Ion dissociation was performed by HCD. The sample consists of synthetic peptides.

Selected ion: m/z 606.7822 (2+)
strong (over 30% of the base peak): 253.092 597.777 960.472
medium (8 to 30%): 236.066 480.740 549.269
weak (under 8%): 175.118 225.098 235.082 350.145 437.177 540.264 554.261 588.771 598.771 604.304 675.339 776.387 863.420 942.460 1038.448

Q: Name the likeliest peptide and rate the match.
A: DHPSTANTVDR
Reliability: 99%

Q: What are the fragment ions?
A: y1 (175.118); a2 (225.098); b2-H2O (235.082); b2 (253.092); b3 (350.145); b4 (437.177); y9++ (480.740); y10-H2O++ (540.264); y10++ (549.269); precursor-H2O++ (597.777); y5 (604.304); y6 (675.339); y7 (776.387); y8 (863.420); y9-H2O (942.460); y9 (960.472); b10 (1038.448)